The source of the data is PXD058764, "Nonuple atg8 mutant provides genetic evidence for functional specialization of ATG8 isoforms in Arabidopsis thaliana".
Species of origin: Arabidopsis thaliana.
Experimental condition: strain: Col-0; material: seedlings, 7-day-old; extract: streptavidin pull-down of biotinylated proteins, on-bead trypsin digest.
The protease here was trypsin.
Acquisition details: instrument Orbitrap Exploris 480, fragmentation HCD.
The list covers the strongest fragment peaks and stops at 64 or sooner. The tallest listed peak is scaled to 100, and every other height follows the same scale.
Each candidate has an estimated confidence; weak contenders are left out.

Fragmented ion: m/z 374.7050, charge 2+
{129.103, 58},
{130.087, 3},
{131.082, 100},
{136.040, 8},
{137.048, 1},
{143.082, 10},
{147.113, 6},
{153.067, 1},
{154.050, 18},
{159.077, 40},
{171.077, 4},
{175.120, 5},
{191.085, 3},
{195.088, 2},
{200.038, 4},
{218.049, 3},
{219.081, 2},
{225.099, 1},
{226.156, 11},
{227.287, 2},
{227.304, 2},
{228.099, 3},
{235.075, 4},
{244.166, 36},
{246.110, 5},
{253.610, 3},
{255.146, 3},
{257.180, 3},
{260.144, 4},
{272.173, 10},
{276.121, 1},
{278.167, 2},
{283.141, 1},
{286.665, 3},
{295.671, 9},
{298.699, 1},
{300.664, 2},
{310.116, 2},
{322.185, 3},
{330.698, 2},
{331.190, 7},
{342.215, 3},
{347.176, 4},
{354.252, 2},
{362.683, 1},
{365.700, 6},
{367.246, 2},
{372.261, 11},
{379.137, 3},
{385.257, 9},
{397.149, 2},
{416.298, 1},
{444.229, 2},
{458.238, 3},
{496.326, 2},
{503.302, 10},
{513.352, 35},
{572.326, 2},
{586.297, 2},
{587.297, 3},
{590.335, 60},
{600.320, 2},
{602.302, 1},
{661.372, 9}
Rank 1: SASMKPK (firm)
Molecular formula: C31H57N9O10S
Theoretical neutral mass: 747.3949 Da
Precursor error: +0.7 ppm
Matched intensity: 71%
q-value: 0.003
Cleavage: one end was not made by the enzyme
Stretches of unproven order: none
Peak annotations: 147.11 y(1) +K | 244.17 y(2) +P | 372.26 y(3) +K | 503.30 y(4) +M | 590.34 y(5) +S | 295.67 y(5)++ | 661.37 y(6) +A | 331.19 y(6)++ | 159.08 b(2) +SA | 246.11 b(3) +S | 602.30 b(6) +MKP | 129.10 y(1)-H2O | 130.09 y(1)-NH3 | 226.16 y(2)-H2O | 354.25 y(3)-H2O | 572.33 y(5)-H2O | 286.67 y(5)-H2O++ | 322.19 y(6)-H2O++ | 228.10 b(3)-H2O | 131.08 a(2) | 365.70 parent-H2O++ | 191.09 internal SM-CO | 219.08 internal SM | 260.14 internal MK | 347.18 internal SMK | 444.23 internal SMKP